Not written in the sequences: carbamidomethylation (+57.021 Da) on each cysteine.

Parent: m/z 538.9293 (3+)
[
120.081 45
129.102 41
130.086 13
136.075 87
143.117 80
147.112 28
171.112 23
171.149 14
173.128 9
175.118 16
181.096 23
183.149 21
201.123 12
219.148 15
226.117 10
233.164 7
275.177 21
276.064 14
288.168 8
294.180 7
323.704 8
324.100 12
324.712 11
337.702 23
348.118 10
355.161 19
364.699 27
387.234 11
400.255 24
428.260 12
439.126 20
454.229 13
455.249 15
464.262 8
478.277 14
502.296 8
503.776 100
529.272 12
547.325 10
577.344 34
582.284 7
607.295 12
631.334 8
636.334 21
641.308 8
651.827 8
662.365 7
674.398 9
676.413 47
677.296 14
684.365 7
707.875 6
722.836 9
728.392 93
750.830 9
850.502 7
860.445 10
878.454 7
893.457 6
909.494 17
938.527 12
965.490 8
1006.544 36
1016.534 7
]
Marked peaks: [(120.081, "imm F"), (129.102, "y1-18"), (130.086, "y1-17"), (136.075, "imm Y"), (143.117, "a2"), (147.112, "y1"), (171.112, "b2"), (400.255, "y4"), (439.126, "YCD internal"), (455.249, "y8(2+)"), (503.776, "y9(2+)"), (547.325, "y5"), (607.295, "PPQHF internal"), (641.308, "y11(2+)"), (722.836, "y12(2+)"), (909.494, "y8"), (1006.544, "y9")]
Best candidate: AVYCDPPQHFPGVK
Estimated probability: 99%
Modified residues: only the fixed ones | Monoisotopic mass: 1613.7660 Da | Error: +0.0 ppm | Matched intensity: 45% | Bond coverage: 7 of 13 | Observed mass: 1613.766 Da
Likely also present: IVHQVVPIPEQVQK/3 at m/z 538.65, with b4 478.277, y4 502.296, b5 577.344, b6 676.413, y6 728.392, y8 938.527

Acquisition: Taxon: Nasonia vitripennis. The peptides result from digestion with trypsin. Run on Q Exactive HF.